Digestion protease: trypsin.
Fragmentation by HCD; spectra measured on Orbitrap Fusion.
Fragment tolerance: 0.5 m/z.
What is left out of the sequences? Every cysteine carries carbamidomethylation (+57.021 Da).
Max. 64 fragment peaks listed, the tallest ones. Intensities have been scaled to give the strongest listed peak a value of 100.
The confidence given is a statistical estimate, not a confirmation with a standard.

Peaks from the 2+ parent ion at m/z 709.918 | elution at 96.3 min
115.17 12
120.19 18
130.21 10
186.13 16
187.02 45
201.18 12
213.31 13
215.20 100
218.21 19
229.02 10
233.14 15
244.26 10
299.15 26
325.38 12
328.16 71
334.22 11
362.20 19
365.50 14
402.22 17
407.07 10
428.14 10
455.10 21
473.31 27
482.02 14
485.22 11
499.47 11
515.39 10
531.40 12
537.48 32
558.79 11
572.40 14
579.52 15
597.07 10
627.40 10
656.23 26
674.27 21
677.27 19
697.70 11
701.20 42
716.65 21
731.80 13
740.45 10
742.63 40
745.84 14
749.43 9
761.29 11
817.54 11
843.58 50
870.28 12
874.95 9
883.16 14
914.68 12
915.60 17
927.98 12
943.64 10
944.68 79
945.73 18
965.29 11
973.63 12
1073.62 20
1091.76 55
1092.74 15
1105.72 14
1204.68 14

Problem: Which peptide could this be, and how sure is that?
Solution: DVLFTTGLVALAAK (99%)

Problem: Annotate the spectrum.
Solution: 218.21 y2; 402.22 y4; 473.31 y5; 572.40 y6; 742.63 y8; 843.58 y9; 944.68 y10; 1091.76 y11; 1204.68 y12; 215.20 b2; 328.16 b3; 677.27 b6; 130.21 y1-NH3; 201.18 y2-NH3; 537.48 y11-H2O^2; 187.02 a2; 701.20 precursor-H2O^2; 120.19 immonium F; 945.73 y10 13C; 1092.74 y11 13C

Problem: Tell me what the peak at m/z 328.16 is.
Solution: m/z 328.16 is labelled b3, which refers to the first 3 residues (DVL), charge 1+.